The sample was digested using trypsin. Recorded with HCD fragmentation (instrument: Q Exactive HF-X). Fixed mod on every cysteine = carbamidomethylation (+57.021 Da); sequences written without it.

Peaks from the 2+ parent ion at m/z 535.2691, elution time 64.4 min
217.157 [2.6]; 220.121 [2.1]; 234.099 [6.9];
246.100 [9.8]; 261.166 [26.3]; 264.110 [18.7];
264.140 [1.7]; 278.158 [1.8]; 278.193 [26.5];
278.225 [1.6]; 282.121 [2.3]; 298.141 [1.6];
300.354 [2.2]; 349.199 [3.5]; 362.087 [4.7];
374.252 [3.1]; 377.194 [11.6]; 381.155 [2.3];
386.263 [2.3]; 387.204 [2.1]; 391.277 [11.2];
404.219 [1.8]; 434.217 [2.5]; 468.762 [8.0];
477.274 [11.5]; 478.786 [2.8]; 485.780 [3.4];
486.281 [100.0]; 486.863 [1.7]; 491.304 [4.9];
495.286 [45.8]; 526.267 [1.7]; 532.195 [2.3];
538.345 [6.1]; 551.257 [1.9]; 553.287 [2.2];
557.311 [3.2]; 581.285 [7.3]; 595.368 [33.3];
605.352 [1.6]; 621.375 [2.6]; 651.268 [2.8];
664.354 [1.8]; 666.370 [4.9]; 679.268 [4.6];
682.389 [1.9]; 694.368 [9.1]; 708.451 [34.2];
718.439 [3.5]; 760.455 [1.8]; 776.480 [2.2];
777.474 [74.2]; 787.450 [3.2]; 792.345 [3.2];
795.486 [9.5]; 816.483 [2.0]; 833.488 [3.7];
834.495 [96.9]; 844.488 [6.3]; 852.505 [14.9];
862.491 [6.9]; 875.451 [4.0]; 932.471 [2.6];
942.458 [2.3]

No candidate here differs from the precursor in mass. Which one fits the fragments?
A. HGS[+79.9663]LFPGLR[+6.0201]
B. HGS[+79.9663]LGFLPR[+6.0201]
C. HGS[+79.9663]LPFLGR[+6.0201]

B, HGS[+79.9663]LGFLPR[+6.0201]. Ion types: b and y; matched: 5 for A, 11 for B and 5 for C.

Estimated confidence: almost certain
Ions assigned:
m/z 261.17: y2-NH3+
m/z 264.11: b3-H3PO4+
m/z 278.19: y2+
m/z 362.09: b3+
m/z 374.25: y3-NH3+
m/z 377.19: b4-H3PO4+
m/z 391.28: y3+
m/z 434.22: b5-H3PO4+
m/z 486.28: prec-H3PO4++
m/z 526.27: prec-H2O++
m/z 532.20: b5+
m/z 538.35: y4+
m/z 581.29: b6-H3PO4+
m/z 595.37: y5+
m/z 651.27: a6+
m/z 679.27: b6+
m/z 694.37: b7-H3PO4+
m/z 708.45: y6+
m/z 777.47: y7-H3PO4+
m/z 792.35: b7+
m/z 834.50: y8-H3PO4+
m/z 875.45: y7+
m/z 932.47: y8+